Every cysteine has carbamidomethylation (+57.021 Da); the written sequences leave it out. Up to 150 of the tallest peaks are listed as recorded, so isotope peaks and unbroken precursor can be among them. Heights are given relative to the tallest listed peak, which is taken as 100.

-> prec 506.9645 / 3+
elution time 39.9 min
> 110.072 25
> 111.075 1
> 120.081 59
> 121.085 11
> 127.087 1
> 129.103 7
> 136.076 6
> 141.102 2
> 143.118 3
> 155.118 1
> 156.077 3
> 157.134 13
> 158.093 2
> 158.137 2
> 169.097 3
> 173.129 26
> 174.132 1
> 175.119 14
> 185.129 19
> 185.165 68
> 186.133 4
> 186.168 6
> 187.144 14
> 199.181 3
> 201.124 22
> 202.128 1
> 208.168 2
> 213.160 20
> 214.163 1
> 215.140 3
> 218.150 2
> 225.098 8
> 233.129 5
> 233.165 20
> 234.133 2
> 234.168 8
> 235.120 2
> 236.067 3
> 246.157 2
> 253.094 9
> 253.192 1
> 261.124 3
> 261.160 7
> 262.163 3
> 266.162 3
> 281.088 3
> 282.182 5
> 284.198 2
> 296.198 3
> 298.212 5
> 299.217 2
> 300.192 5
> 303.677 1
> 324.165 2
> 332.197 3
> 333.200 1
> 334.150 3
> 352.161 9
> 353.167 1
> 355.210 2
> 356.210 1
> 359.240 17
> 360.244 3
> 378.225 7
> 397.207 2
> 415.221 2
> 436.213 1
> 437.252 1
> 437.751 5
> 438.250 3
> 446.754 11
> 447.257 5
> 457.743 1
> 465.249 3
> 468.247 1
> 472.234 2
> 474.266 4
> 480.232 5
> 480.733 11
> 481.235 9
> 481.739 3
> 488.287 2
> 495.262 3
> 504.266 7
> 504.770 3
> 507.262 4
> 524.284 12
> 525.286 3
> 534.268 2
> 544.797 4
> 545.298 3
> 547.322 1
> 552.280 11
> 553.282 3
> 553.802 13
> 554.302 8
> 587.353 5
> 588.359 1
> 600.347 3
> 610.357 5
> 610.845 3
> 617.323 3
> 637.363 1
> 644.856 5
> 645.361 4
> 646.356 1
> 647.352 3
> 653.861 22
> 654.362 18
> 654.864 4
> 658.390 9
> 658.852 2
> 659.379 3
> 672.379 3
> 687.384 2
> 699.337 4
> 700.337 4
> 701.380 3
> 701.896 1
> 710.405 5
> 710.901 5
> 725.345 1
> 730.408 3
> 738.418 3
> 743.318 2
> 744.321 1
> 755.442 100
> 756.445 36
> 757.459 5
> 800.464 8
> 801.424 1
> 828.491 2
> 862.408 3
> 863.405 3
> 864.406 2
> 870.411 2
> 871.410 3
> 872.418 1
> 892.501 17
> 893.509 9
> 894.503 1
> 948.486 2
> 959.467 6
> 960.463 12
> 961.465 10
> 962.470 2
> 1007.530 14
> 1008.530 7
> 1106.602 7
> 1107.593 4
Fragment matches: {"175.119": "y1", "359.240": "y3", "474.266": "y4", "587.353": "y5", "658.390": "y6", "755.442": "y7", "378.225": "y7²⁺", "892.501": "y8", "446.754": "y8²⁺", "1007.530": "y9", "504.266": "y9²⁺", "1106.602": "y10", "553.802": "y10²⁺", "653.861": "y12²⁺", "710.405": "y13²⁺", "213.160": "b2", "300.192": "b3", "158.093": "y1-NH3", "738.418": "y7-NH3", "437.751": "y8-H2O²⁺", "495.262": "y9-H2O²⁺", "544.797": "y10-H2O²⁺", "644.856": "y12-H2O²⁺", "701.896": "y13-NH3²⁺", "282.182": "b3-H2O", "185.165": "a2", "141.102": "int PA-CO", "157.134": "int AL-CO", "169.097": "int PA", "173.129": "int LS-CO", "185.129": "int AL", "201.124": "int LS", "225.098": "int DH-CO", "235.120": "int HP", "253.094": "int DH", "352.161": "int VDH", "397.207": "int PALD", "415.221": "int SIVD", "465.249": "int IVDH", "468.247": "int PALDA", "110.072": "imm H", "111.075": "imm H 13C", "158.137": "int AL-CO 13C", "174.132": "int LS-CO 13C", "186.133": "int AL 13C", "186.168": "a2 13C", "202.128": "int LS 13C", "214.163": "b2 13C", "353.167": "int VDH 13C", "360.244": "y3 13C", "438.250": "y8-H2O²⁺ 13C", "447.257": "y8²⁺ 13C", "504.770": "y9²⁺ 13C", "545.298": "y10-H2O²⁺ 13C", "554.302": "y10²⁺ 13C", "588.359": "y5 13C", "645.361": "y12-H2O²⁺ 13C", "654.362": "y12²⁺ 13C", "654.864": "y12²⁺ 13C2", "710.901": "y13²⁺ 13C", "756.445": "y7 13C", "893.509": "y8 13C", "1008.530": "y9 13C"}
Candidate: VLSIVDHPALDAIR
Confidence: 99%
Modified residues: none; Chemical formula: C68H115N19O20; Theoretical neutral mass: 1517.8566 Da; Backbone bonds with an ion: 12 of 13; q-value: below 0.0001

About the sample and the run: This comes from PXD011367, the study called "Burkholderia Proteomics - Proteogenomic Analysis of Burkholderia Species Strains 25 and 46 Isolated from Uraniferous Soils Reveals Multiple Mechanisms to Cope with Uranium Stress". The sample was obtained from Burkholderia sp. H5.7(2011). The sample: strain: SRS-46; genome: SAMN08567954; material: cells; treatment: untreated (no uranium); dose: 0 µM uranium; time: 1 day; medium: 4 M medium with 0.04% yeast extract. The digesting enzyme was trypsin. Measured on Q Exactive.